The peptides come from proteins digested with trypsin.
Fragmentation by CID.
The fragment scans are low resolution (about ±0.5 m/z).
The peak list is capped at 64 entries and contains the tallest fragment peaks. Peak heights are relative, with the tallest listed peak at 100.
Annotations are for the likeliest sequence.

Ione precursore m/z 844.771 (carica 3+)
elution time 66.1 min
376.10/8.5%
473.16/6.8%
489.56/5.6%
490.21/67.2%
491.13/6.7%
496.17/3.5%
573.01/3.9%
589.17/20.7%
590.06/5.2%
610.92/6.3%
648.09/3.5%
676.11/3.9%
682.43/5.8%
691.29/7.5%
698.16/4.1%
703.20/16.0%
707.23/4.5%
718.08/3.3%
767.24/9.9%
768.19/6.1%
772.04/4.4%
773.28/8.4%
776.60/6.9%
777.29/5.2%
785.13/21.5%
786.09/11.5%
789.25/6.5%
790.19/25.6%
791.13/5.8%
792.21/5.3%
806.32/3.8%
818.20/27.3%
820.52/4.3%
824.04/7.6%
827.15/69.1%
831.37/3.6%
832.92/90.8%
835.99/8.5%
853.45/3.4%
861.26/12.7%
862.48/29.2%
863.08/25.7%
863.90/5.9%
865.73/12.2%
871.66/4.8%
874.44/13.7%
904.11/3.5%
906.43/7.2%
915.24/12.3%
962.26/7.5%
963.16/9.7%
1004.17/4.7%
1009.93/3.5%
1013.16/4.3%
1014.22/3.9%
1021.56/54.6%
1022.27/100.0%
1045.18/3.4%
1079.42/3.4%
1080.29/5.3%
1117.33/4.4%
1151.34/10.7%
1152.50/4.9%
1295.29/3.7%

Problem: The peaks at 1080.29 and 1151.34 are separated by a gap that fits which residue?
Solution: The two peaks differ by 71.05; this matches alanine (A), residue mass 71.04.

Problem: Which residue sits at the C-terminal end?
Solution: K (lysine).

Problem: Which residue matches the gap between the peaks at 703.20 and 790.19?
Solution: Here the gap is 86.99, a match for serine (S) with its residue mass of 87.03.

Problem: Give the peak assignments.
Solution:
m/z 376.10: y1
m/z 490.21: y2
m/z 491.13: y2+i
m/z 496.17: b5
m/z 589.17: y3
m/z 590.06: y3+i
m/z 648.09: b14^2
m/z 691.29: y12^2
m/z 698.16: b7
m/z 703.20: y4
m/z 767.24: b8-H2O
m/z 768.19: b8-H2O+i
m/z 773.28: y5-NH3
m/z 785.13: b8
m/z 786.09: b8+i
m/z 790.19: y5
m/z 791.13: y5+i
m/z 827.15: b18-H2O^2
m/z 835.99: b18^2
m/z 861.26: y6
m/z 865.73: y16-NH3^2 or y16-H2O^2
m/z 874.44: y16^2
m/z 915.24: b20^2
m/z 963.16: b21-H2O^2
m/z 1022.27: b22^2
m/z 1080.29: b11
m/z 1151.34: b12
m/z 1152.50: b12+i

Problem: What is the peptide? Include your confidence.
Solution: LPVSVDSSPPTAGSSSTTASNVNK(+229.16) (0.99)